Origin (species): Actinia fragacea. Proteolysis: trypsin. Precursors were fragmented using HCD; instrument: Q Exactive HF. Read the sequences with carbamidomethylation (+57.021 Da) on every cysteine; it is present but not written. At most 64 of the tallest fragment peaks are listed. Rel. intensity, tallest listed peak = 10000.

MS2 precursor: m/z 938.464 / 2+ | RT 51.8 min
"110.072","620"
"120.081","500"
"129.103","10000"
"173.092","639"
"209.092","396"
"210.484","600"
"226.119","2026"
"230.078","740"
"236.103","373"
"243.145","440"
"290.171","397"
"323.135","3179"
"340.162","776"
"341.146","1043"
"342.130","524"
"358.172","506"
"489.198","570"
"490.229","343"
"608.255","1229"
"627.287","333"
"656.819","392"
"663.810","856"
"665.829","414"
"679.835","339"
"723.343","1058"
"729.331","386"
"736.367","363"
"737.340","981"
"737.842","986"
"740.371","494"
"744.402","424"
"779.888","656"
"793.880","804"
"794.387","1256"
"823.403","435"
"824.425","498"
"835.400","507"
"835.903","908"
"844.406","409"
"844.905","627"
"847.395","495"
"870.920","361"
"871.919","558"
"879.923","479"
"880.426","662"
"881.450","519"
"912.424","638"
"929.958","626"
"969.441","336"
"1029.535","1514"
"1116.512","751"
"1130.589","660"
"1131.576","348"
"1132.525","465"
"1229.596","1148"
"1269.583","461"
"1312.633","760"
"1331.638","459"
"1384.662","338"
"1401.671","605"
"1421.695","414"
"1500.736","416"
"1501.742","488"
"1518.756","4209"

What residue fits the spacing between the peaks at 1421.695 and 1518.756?
Taking the difference yields 97.061, in agreement with proline (P), residue mass 97.053.

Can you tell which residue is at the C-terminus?
That is valine (V).

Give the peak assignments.
110.07 -> imm. H, 120.08 -> imm. F, 230.08 -> b2, 290.17 -> y3, 340.16 -> b3-H2O, 341.15 -> b3-NH3, 358.17 -> b3, 490.23 -> int(PGSFT), 627.29 -> int(PTSHGF), 663.81 -> b13²⁺, 737.34 -> b14²⁺, 737.84 -> b14²⁺ isotope, 744.40 -> y7, 793.88 -> b15²⁺, 794.39 -> b15²⁺ isotope, 835.40 -> b16-H2O²⁺, 835.90 -> b16-H2O²⁺ isotope, 844.41 -> b16²⁺, 844.91 -> b16²⁺ isotope, 847.40 -> b8, 870.92 -> b17-H2O²⁺, 879.92 -> b17²⁺, 880.43 -> b17²⁺ isotope, 929.96 -> precursor-NH3²⁺, 1029.54 -> y10, 1130.59 -> y11, 1132.53 -> b11, 1269.58 -> b12, 1421.70 -> y14, 1500.74 -> y15-H2O, 1501.74 -> y15-H2O isotope, 1518.76 -> y15

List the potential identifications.
#1 DNKPGSFTPTSHGFLTAV: 0.99